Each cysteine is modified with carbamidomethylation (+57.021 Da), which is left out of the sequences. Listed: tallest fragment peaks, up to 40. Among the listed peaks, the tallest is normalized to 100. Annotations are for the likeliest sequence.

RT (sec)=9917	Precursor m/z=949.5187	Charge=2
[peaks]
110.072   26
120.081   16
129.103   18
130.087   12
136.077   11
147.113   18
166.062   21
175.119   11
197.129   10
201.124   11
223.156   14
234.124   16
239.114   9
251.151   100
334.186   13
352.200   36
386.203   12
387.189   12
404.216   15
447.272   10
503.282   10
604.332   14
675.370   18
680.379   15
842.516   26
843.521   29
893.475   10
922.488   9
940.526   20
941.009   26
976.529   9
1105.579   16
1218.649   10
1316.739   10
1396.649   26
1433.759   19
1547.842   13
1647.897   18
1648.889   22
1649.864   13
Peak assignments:
251.151 → b2
352.200 → b3
110.072 → immonium H
941.009 → parent-17^2+
1648.889 → y15 iso1
940.526 → parent-18^2+
1433.759 → y13
1647.897 → y15
675.370 → y6
147.113 → y1
129.103 → y1-18
1105.579 → y10
404.216 → y3
680.379 → b6
223.156 → a2
604.332 → y5
334.186 → b3-18
386.203 → y3-18
130.087 → y1-17
387.189 → y3-17
201.124 → int. LS
1218.649 → y11
503.282 → y4
447.272 → b4-18
976.529 → y9
239.114 → int. HT
922.488 → b8
Assignment: LHTLSQIETSIATVQEK [high, 99%]
PTMs: none; Precursor error: +3.8 ppm; Matched intensity: 71%; Bonds covered: 11 of 16; Protein: Serine/threonine-protein kinase SMG1 (SMG1, Q96Q15); Protein's organism: Homo sapiens; Observed mass: 1897.023 Da

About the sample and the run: The sample analysed here came from Homo sapiens. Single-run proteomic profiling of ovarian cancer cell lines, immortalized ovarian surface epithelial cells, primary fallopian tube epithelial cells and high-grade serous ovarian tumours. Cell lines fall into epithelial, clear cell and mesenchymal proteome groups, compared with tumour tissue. Sample conditions: material: cell line; strain: A2780. The digesting enzyme was trypsin. Acquired with HCD fragmentation.